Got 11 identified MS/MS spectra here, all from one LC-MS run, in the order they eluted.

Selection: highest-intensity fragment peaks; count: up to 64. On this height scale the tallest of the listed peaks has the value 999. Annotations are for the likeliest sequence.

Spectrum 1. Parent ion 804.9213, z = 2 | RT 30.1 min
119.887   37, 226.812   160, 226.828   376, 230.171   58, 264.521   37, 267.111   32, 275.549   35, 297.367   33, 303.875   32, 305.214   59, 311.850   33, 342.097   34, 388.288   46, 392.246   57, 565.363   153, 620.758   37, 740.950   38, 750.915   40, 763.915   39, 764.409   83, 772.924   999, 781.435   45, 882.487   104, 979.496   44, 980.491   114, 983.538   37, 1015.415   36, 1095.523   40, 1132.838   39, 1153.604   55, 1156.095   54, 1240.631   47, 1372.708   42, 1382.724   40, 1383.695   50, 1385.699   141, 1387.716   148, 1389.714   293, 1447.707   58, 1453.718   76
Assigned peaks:
mz,ion
772.924,parent-CH4SO 2+
565.363,y_2
980.491,b_7-CH4SO
882.487,y_5
764.409,y_4-NH3
305.214,whole tag
392.246,b_1
1153.604,y_8-CH4SO
781.435,y_4
983.538,y_6
Sequence: [+304.2071]-SSM[+15.9949]TTTDNK[+304.2071]
P(correct): 90%
Next best: none

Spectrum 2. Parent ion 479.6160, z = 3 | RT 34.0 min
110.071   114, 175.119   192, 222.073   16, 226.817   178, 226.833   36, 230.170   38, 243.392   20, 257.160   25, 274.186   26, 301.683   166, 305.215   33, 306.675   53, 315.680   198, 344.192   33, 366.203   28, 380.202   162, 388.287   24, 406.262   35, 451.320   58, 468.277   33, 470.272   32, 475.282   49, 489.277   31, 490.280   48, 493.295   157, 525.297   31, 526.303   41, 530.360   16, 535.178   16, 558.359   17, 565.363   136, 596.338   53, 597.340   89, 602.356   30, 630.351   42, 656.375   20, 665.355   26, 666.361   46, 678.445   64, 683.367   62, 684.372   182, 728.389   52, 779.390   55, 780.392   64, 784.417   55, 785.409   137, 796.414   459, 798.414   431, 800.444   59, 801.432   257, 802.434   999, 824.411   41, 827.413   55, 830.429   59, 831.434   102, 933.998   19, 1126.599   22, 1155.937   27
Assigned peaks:
mz,ion
315.680,b_3 2+
380.202,b_4 2+
493.295,b_2
565.363,y_2
110.071,H immonium
678.445,y_3
451.320,y_1
306.675,b_3-H2O 2+
475.282,b_2-H2O
630.351,b_3
406.262,b_1
305.215,whole tag
602.356,a_3
Sequence: [+304.2071]-TSHEINK[+304.2071]
P(correct): 98%
Next best: none

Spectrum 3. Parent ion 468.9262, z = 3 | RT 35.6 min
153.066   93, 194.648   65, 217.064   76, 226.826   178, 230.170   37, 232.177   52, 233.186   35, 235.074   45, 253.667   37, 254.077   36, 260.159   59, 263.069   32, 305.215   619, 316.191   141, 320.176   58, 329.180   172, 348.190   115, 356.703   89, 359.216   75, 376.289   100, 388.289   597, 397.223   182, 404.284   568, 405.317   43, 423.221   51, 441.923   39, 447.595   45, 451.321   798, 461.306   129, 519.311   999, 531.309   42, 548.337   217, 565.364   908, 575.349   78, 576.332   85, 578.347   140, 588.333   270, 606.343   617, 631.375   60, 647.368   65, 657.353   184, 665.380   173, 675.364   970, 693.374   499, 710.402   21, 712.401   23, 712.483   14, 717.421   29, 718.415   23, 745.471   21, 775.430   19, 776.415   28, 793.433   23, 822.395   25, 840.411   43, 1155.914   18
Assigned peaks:
mz,ion
519.311,b_2
675.364,b_4-H2O
565.364,y_2
451.321,y_1
305.215,whole tag
606.343,b_3
404.284,b_1
693.374,b_4
588.333,b_3-H2O
548.337,y_2-NH3
665.380,a_4
578.347,a_3
348.190,y_3-NH3 2+
376.289,a_1
356.703,y_3 2+
217.064,internal SM[+15.9949]-H2O
235.074,internal SM[+15.9949]
447.595,parent-CH4SO 3+
840.411,b_5
776.415,b_5-CH4SO
822.395,b_5-H2O
712.401,y_3
Sequence: [+304.2071]-VDSSM[+15.9949]NK[+304.2071]
P(correct): 99%
Next best: none

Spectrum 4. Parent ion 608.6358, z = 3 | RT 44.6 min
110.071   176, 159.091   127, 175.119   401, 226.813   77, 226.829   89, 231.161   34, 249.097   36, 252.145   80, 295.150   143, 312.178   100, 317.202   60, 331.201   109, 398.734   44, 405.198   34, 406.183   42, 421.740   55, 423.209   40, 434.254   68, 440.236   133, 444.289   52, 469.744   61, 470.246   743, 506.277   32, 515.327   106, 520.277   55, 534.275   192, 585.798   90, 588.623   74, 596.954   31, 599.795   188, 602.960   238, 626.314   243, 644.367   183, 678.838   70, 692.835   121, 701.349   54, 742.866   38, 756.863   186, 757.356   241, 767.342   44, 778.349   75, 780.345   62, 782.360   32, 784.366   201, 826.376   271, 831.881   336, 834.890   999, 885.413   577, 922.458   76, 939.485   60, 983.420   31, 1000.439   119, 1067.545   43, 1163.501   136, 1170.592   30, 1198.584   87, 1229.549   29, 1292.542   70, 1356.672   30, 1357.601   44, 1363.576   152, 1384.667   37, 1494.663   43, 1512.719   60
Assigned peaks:
mz,ion
470.246,b_5 2+
885.413,y_6
175.119,y_1
626.314,y_4
757.356,y_5
602.960,parent-NH3 3+
534.275,b_6 2+
599.795,b_7 2+
756.863,b_9 2+
644.367,b_3-NH3
110.071,H immonium
1363.576,y_10
295.150,y_2-NH3
1163.501,y_8
440.236,y_3
159.091,W immonium
692.835,b_8 2+
1000.439,y_7
331.201,b_3 2+
515.327,b_2-NH3
312.178,y_2
1198.584,b_7
922.458,b_5-NH3
1292.542,y_9
1512.719,b_9
939.485,b_5
1067.545,b_6
423.209,y_3-NH3
1384.667,b_8
231.161,b_1 2+
983.420,y_7-NH3
1170.592,a_7
1356.672,a_8
Sequence: [+304.2071]-RAEYDQMWQHR
P(correct): 99%
Next best: none

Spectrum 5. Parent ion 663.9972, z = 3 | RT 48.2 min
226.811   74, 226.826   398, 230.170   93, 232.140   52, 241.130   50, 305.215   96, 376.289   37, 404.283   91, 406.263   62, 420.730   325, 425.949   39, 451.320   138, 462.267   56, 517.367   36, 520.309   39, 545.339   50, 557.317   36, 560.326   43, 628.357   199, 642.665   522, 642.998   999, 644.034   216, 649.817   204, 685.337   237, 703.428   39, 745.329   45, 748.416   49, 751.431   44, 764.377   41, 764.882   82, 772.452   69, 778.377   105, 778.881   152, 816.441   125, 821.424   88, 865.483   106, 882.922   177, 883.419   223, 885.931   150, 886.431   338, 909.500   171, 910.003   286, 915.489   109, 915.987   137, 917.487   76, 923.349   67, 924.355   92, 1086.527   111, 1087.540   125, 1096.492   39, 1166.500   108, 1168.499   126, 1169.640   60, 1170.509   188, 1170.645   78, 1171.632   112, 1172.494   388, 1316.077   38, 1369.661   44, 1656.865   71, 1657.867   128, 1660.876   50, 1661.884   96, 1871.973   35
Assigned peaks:
mz,ion
642.998,parent-CH4SO 3+ 13C
642.665,parent-CH4SO 3+
420.730,b_4 2+
685.337,b_9 2+
649.817,b_8 2+
628.357,y_5-CH4SO
778.881,b_10 2+ 13C
1087.540,y_9-CH4SO 13C
1086.527,y_9-CH4SO
778.377,b_10 2+
305.215,whole tag
406.263,b_1
545.339,b_2-NH3
1369.661,b_9
557.317,y_4-CH4SO
Sequence: [+304.2071]-TRYDQQSDAWIM[+15.9949]R
P(correct): 90%
Next best: none

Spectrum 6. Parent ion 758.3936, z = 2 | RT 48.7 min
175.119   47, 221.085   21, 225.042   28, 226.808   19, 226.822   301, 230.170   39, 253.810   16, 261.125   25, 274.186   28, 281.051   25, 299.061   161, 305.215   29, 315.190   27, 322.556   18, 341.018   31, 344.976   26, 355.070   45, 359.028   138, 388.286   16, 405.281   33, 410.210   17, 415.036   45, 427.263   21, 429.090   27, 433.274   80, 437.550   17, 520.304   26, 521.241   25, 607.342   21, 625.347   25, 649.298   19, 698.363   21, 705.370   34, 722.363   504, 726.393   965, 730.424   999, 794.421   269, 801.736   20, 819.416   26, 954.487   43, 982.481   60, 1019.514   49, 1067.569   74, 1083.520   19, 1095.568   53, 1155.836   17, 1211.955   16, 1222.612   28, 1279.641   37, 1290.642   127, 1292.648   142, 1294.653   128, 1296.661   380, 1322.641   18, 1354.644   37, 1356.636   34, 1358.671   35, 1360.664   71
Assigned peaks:
mz,ion
730.424,y_6-CH4SO
726.393,parent-CH4SO 2+
722.363,b_4
794.421,y_6
433.274,b_1
1067.569,a_7
982.481,b_6
1095.568,b_7
1019.514,y_9-CH4SO
175.119,y_1
954.487,a_6
405.281,a_1
305.215,whole tag
274.186,y_2
819.416,b_5
520.304,b_2
521.241,internal PYIM[+15.9949]
607.342,b_3
1083.520,y_9
Sequence: [+304.2071]-QSSDPYIM[+15.9949]VR
P(correct): 99%
Next best: none

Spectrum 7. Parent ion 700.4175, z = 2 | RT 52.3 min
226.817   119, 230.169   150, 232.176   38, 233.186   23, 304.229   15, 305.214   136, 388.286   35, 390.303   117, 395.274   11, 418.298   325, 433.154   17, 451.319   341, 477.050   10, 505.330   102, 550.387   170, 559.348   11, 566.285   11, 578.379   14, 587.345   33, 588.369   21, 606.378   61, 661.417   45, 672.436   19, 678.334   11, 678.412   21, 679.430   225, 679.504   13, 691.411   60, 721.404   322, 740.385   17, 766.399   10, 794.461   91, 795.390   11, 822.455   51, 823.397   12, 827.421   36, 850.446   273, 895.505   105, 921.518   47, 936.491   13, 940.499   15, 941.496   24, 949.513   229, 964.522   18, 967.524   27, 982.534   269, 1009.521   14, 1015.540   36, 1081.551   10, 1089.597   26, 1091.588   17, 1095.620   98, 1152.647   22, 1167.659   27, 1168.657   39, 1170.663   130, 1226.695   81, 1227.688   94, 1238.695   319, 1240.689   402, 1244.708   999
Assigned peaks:
mz,ion
451.319,y_1
418.298,b_1
721.404,b_4
850.446,b_5
982.534,y_6
949.513,b_6
679.430,y_3
550.387,y_2
305.214,whole tag
390.303,a_1
895.505,y_5
505.330,b_2
794.461,y_4
606.378,b_3
691.411,parent-H2O 2+
822.455,a_5
921.518,a_6
661.417,y_3-H2O
588.369,b_3-H2O
964.522,y_6-H2O
433.154,internal STDE
578.379,a_3
Sequence: [+304.2071]-LSTDEVK[+304.2071]
P(correct): 99%
Next best: none

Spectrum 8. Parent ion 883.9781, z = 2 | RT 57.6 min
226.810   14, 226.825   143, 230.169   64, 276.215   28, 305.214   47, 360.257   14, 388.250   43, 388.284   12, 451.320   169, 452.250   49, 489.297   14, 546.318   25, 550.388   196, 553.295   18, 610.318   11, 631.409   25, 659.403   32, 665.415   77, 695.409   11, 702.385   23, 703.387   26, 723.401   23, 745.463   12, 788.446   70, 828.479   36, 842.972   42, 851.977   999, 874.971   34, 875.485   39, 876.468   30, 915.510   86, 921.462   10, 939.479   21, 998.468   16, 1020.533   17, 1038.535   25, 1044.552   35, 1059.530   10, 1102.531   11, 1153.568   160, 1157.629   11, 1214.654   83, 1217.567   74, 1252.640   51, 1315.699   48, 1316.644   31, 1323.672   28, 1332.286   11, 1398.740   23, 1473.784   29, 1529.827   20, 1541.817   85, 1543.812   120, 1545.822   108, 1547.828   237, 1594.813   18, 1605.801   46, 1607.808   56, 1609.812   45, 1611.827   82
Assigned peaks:
mz,ion
851.977,parent-CH4SO 2+
550.388,y_2
451.320,y_1
1153.568,b_8-CH4SO
915.510,y_5
1214.654,y_8
665.415,y_3
1217.567,b_8
788.446,b_5-CH4SO
1252.640,b_9-CH4SO
452.250,b_1
1315.699,y_9
305.214,whole tag
828.479,y_4
1044.552,y_6
874.971,parent-H2O 2+
659.403,b_4-CH4SO
1316.644,b_9
546.318,b_3-CH4SO
1038.535,b_7-CH4SO
723.401,b_4
939.479,b_6
553.295,b_2
489.297,b_2-CH4SO
1157.629,y_7
610.318,b_3
695.409,a_4
1102.531,b_7
921.462,b_6-H2O
Sequence: [+304.2071]-M[+15.9949]TGLESYDVK[+304.2071]
P(correct): 99%
Next best: none

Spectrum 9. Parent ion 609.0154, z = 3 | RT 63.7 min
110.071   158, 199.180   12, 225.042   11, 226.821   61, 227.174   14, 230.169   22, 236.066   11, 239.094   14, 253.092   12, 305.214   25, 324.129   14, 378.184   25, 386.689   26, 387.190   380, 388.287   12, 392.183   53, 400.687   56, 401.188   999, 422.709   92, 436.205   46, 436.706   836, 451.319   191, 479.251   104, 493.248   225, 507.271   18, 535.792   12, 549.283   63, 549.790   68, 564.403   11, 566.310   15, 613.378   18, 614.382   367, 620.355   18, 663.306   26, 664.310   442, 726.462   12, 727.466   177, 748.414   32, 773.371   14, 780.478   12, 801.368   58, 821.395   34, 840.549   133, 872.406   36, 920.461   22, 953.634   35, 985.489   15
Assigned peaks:
mz,ion
401.188,b_4 2+
436.706,b_5 2+
664.310,b_3
614.382,y_2
493.248,b_6 2+
451.319,y_1
727.466,y_3
110.071,H immonium
840.549,y_4
549.790,b_7 2+
549.283,b_2
801.368,b_4
392.183,b_4-H2O 2+
872.406,b_5
953.634,y_5
305.214,whole tag
985.489,b_6
324.129,internal DHA
773.371,a_4
227.174,internal IL
253.092,internal DH
199.180,internal IL-CO
Sequence: [+304.2071]-EDDHAILIYK[+304.2071]
P(correct): 99%
Next best: none

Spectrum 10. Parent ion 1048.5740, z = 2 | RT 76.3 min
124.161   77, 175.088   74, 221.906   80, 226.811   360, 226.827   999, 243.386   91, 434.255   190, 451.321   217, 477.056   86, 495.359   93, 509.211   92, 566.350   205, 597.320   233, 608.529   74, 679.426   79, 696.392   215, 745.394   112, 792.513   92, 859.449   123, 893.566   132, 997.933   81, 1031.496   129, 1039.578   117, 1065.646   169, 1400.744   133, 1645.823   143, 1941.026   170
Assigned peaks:
mz,ion
597.320,b_2
451.321,y_1
696.392,b_3
566.350,y_2
434.255,b_1
1065.646,y_7
1645.823,b_12
1400.744,y_10
893.566,y_5
1031.496,b_6
859.449,b_4
1039.578,parent-H2O 2+
792.513,y_4
679.426,y_3
Sequence: [+304.2071]-EYVYGDTATLLDK[+304.2071]
P(correct): 99%
Next best: none

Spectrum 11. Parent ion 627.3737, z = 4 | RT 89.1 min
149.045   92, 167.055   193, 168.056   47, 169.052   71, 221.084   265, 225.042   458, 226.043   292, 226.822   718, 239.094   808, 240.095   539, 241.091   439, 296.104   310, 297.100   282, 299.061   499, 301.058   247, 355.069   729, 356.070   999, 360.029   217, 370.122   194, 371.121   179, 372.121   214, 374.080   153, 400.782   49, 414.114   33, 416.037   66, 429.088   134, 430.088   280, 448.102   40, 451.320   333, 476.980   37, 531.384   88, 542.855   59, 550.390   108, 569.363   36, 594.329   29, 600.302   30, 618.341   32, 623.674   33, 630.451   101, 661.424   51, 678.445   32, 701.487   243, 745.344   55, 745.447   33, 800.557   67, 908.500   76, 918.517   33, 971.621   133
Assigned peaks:
mz,ion
451.320,y_1
701.487,b_4
971.621,b_7
550.390,y_2
630.451,b_3
531.384,b_2
908.500,y_5
800.557,b_5
661.424,y_3-NH3
678.445,y_3
Sequence: [+304.2071]-ILVAVGNISGIASVDDQVK[+304.2071]
P(correct): 90%
Next best: none

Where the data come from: Digested with trypsin. Source instrument: Orbitrap Fusion Lumos.